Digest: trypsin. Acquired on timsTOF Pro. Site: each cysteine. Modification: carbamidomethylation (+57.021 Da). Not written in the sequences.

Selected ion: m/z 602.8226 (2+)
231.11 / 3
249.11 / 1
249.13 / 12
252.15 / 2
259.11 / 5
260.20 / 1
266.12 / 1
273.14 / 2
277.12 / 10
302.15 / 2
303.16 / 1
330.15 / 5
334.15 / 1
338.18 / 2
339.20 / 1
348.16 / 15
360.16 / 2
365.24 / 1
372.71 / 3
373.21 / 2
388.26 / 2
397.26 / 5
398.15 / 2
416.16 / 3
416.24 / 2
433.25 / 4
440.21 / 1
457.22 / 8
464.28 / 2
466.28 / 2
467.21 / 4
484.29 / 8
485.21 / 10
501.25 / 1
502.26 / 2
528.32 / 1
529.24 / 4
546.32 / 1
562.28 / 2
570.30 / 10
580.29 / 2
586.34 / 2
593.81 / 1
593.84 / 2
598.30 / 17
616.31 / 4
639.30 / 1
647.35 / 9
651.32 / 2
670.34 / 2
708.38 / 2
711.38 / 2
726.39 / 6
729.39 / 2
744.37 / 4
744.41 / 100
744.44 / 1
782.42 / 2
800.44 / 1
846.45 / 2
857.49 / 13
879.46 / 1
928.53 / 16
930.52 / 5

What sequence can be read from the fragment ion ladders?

A precursor at m/z 602.8226 with charge 2+ means a neutral mass of 1203.631 Da.

y ladder from the C-terminus, baseline water + proton = 19.018:
y2 260.20: +241.18 = possibly K + L/I (order not shown)
y3 397.26: +137.06 = H
y4 484.29: +87.03 = S
y5 647.35: +163.06 = Y
y6 744.41: +97.06 = P
y7 857.49: +113.08 = L/I
y8 928.53: +71.04 = A
MH+ exceeds the last y ion by 276.11, corresponding to possibly E + F (order not shown)

b ions, from the N-terminus, starting at a proton (1.007):
b2 277.12: +276.11 = possibly E + F (order not shown)
b3 348.16: +71.04 = A

Sequence with mass gaps: [gap 276.11]ALPYSH[gap 241.18]. L = Leu or Ile.

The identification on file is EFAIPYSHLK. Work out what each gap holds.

The gap of 276.11 is EF, calculated 276.111.
The gap of 241.18 is LK, calculated 241.179.
Calculated mass 1203.629 Da; observed 1203.631 Da.

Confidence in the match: firm
Peak annotations:
744.41 y6+
598.30 internal-PYSHL
928.53 y8+
348.16 b3+
857.49 y7+
249.13 a2+
277.12 b2+
485.21 internal-PYSH
647.35 y5+
484.29 y4+
726.39 y6-H2O+
259.11 b2-H2O+
330.15 b3-H2O+
397.26 y3+
372.71 y6++
338.18 internal-SHL
466.28 y4-H2O+
260.20 y2+
593.81 precursor-H2O++
501.25 internal-YSHL